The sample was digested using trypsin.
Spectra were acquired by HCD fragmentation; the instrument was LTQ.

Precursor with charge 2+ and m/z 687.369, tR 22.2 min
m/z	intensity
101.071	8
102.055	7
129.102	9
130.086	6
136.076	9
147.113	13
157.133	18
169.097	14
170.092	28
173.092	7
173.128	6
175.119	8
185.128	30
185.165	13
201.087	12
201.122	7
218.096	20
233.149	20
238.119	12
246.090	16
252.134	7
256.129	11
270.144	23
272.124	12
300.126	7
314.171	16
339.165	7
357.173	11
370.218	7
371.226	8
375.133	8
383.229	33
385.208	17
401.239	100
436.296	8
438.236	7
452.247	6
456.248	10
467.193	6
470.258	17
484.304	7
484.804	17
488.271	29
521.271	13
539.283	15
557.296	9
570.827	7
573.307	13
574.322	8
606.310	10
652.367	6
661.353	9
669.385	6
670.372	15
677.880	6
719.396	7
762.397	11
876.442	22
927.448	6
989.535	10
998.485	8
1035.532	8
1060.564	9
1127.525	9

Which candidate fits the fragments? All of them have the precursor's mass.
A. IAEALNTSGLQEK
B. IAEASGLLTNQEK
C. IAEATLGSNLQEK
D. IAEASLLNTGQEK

Answer: A, IAEALNTSGLQEK.

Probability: 0.99
Identified fragments: y1 147.11, y5 574.32, y6 661.35, y7 762.40, y8 876.44, y10 1060.56, b2 185.13, b3 314.17, b4 385.21, y1-18 129.10, y1-17 130.09, y5-17 557.30, a2 157.13, internal AEA 272.12, imm Q 101.07, imm E 102.06